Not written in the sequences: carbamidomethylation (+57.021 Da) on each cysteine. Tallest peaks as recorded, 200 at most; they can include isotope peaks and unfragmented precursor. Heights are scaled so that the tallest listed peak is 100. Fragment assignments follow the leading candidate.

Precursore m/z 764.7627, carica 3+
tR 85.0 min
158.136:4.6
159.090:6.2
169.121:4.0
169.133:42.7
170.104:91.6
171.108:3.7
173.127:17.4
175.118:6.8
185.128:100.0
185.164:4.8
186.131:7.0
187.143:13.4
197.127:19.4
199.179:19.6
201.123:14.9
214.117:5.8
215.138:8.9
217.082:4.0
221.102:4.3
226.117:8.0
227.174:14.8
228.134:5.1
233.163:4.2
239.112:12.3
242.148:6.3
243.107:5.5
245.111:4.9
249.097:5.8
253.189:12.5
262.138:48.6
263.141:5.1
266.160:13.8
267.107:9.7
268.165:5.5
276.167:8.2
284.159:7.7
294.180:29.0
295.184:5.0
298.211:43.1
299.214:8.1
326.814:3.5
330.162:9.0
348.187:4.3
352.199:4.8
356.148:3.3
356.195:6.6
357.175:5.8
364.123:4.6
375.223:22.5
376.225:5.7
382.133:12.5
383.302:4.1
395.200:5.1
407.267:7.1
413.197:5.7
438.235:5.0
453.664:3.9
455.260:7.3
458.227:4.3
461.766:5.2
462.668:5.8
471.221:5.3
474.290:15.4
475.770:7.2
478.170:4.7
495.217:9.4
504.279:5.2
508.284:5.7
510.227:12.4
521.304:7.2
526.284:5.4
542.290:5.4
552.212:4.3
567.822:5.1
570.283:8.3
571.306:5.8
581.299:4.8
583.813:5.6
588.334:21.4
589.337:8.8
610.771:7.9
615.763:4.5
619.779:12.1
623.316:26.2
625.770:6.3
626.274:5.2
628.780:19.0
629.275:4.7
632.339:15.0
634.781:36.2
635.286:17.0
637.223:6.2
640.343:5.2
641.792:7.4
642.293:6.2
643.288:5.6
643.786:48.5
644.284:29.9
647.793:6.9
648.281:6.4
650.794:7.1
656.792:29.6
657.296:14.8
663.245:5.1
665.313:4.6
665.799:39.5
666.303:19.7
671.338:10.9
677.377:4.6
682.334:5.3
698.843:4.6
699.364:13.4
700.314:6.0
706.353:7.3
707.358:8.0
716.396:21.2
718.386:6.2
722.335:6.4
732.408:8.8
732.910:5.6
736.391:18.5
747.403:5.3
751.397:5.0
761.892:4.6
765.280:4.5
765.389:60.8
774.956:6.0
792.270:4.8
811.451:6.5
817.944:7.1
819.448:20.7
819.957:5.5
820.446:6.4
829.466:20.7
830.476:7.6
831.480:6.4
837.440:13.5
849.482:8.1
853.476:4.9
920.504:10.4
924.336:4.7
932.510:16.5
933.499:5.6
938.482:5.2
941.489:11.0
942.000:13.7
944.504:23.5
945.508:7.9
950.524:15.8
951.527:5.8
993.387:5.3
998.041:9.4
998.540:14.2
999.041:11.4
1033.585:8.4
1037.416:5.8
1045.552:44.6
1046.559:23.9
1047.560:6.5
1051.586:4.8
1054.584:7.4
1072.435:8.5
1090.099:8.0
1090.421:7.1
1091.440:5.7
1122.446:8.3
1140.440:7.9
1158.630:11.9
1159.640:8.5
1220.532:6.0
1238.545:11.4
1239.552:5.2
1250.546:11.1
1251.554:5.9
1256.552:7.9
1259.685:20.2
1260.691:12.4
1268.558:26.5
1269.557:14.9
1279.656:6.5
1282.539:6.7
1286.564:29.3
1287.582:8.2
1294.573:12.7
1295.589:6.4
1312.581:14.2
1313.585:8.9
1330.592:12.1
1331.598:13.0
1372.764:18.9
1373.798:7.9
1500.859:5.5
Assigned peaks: 262.138: y2 +DK | 375.223: y3 +I | 474.290: y4 +V | 588.334: y5 +N | 716.396: y6 +Q | 829.466: y7 +I | 944.504: y8 +D | 1045.552: y9 +T | 1158.630: y10 +I | 1259.685: y11 +T | 1372.764: y12 +L | 1500.859: y13 +K | 941.489: y16^2 +DEH | 998.041: y17^2 +L | 1054.584: y18^2 +I | 1090.099: y19^2 +A | 185.128: b2 +LA | 298.211: b3 +I | 920.504: b8 | 567.822: b10^2 +LT | 732.408: b13^2 +ITD | 245.111: y2-NH3 | 571.306: y5-NH3 | 699.364: y6-NH3 | 950.524: b17-H2O^2 | 330.162: int. ITD | 356.195: int. IQN | 357.175: int. DIQ | 364.123: int. DEH-H2O | 382.133: int. DEH | 395.200: int. EHK | 455.260: int. IQNV | 458.227: int. TDIQ | 471.221: int. DIQN | 495.217: int. LDEH | 508.284: int. EHKL | 510.227: int. DEHK | 186.131: b2 M+1 | 263.141: y2 M+1 | 299.214: b3 M+1 | 376.225: y3 M+1 | 589.337: y5 M+1 | 732.910: b13^2 M+1 | 830.476: y7 M+1 | 831.480: y7 M+2 | 945.508: y8 M+1 | 998.540: y17^2 M+1 | 999.041: y17^2 M+2 | 1046.559: y9 M+1 | 1047.560: y9 M+2 | 1159.640: y10 M+1 | 1260.691: y11 M+1
Best hit: LAILDEHKLTITDIQNVIDK
Probability: 99%
Alternative assignments: none close
Modifications: none
Precursor error: -3.2 ppm
Cleavages seen: 16 of 19
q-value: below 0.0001

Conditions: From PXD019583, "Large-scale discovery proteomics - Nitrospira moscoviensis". The biological material was derived from Nitrospira moscoviensis. Recorded for this sample: run type: fraction series; strain: M-1; genome: NZ_CP011801.1; material: cells; medium: NOB mineral salts medium with nitrite; setting: membrane bioreactor, steady state; extract: soluble protein fraction, high pH reversed-phase fractionated; fraction: high pH fraction 8. Digested with trypsin. The data come from Q Exactive.